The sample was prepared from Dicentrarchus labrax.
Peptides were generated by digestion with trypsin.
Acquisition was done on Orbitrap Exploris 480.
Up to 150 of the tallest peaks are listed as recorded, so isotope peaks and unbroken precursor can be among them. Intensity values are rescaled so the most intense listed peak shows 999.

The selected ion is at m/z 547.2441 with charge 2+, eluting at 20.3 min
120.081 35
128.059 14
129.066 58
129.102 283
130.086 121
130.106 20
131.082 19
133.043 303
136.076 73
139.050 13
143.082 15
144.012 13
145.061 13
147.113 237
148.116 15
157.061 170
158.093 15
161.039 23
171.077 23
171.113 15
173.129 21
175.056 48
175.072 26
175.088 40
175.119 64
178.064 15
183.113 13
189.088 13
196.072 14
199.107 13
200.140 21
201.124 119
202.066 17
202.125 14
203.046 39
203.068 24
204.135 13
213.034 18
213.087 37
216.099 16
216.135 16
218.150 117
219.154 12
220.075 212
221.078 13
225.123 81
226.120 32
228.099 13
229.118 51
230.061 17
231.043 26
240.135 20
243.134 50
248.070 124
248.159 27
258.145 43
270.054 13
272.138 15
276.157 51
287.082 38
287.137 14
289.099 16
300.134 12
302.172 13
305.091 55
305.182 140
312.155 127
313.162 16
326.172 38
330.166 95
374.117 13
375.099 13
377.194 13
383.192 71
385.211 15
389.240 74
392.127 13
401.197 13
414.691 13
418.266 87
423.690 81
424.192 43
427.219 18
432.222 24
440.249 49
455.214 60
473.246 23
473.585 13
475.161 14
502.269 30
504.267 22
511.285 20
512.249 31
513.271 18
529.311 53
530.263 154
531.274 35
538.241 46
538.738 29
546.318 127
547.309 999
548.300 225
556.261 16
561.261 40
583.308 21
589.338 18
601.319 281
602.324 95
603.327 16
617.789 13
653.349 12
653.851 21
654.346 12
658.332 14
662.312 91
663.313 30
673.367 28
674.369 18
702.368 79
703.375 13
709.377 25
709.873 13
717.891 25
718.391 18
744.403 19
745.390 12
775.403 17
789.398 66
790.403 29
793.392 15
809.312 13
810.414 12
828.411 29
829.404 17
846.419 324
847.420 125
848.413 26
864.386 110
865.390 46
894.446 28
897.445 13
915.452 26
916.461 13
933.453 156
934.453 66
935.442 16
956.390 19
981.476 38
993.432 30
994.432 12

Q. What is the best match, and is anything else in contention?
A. C(cam)SGSTPDLEK
Match confidence: 99%

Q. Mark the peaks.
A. 129.102 -> y1-H2O, 130.086 -> y1-NH3, 130.106 -> y1-H2O iso1, 133.043 -> a1, 145.061 -> internal-SG, 147.113 -> y1, 148.116 -> y1 iso1, 171.077 -> internal-ST-H2O, 171.113 -> internal-TP-CO, 189.088 -> internal-ST, 199.107 -> internal-TP, 201.124 -> internal-DL-CO, 202.125 -> internal-DL-CO iso1, 213.087 -> internal-PD, 220.075 -> a2, 221.078 -> a2 iso1, 225.123 -> internal-LE-H2O, 229.118 -> internal-DL, 230.061 -> b2-H2O, 243.134 -> internal-LE, 248.070 -> b2, 258.145 -> y2-H2O, 276.157 -> y2, 287.082 -> b3-H2O, 305.091 -> b3, 326.172 -> internal-PDL, 374.117 -> b4-H2O, 389.240 -> y3, 392.127 -> b4, 427.219 -> internal-TPDL, 455.214 -> internal-PDLE, 475.161 -> b5-H2O, 504.267 -> y4, 538.241 -> precursor-H2O++, 538.738 -> precursor-H2O++ iso1, 583.308 -> y5-H2O, 601.319 -> y5, 602.324 -> y5 iso1, 603.327 -> y5 iso2, 702.368 -> y6, 703.375 -> y6 iso1, 789.398 -> y7, 790.403 -> y7 iso1, 828.411 -> y8-H2O, 846.419 -> y8, 847.420 -> y8 iso1, 933.453 -> y9, 934.453 -> y9 iso1

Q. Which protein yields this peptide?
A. Serotransferrin (C3TVB1), residues 671 to 680; number of other genes with the same peptide: 5.

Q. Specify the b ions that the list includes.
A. b2, b3 and b4.

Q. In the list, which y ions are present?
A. y1, y2, y3, y4, y5, y6, y7, y8 and y9.